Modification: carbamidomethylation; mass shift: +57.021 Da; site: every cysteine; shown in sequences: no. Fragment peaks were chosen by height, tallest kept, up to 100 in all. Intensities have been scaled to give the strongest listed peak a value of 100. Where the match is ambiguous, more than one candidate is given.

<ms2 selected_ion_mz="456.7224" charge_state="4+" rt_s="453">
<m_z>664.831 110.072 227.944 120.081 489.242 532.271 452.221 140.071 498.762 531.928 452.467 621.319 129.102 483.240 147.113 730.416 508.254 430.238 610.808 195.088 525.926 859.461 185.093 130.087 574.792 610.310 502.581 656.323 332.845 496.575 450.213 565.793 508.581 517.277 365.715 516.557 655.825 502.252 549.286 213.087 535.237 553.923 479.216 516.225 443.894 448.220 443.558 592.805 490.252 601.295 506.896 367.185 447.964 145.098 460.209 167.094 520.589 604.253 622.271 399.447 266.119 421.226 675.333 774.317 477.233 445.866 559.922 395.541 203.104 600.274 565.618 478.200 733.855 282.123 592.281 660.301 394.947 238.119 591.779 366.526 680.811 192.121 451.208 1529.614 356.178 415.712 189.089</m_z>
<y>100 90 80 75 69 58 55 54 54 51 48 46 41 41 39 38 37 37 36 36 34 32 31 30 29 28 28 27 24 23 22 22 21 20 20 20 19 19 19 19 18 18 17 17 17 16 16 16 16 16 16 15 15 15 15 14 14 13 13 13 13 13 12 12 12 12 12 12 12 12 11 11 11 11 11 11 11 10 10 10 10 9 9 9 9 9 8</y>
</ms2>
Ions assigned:
m/z 147.11: y1
m/z 730.42: y6
m/z 365.72: y6++
m/z 859.46: y7
m/z 430.24: y7++
m/z 498.76: y8++
m/z 332.85: y8+++
m/z 549.29: y9++
m/z 366.53: y9+++
m/z 592.81: y10++
m/z 395.54: y10+++
m/z 621.32: y11++
m/z 664.83: y12++
m/z 443.56: y12+++
m/z 489.24: y13+++
m/z 508.25: y14+++
m/z 531.93: y15+++
m/z 565.62: y16+++
m/z 559.92: b16+++
m/z 129.10: y1-H2O
m/z 130.09: y1-NH3
m/z 421.23: y7-H2O++
m/z 490.25: y8-NH3++
m/z 655.83: y12-H2O++
m/z 656.32: y12-NH3++
m/z 213.09: b2-H2O
m/z 478.20: b5-H2O
m/z 774.32: b15-NH3++
m/z 203.10: a2
m/z 452.22: precursor-H2O++++
m/z 452.47: precursor-NH3++++
m/z 167.09: internal GH-CO
m/z 195.09: internal GH
m/z 110.07: immonium H
m/z 443.89: y12+++ isotope
Likeliest peptide: ETAGHSGSTHEGREQLK [99%]
Precursor mass error: +2.6 ppm
Explained intensity: 51%
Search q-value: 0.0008
Observed mass: 1822.860 Da

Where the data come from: The study covers Mus musculus and Heterocephalus glaber. The sample: extract: in-gel tryptic digest. enzyme=trypsin. Spectra from Orbitrap Exploris 480, fragmentation method HCD.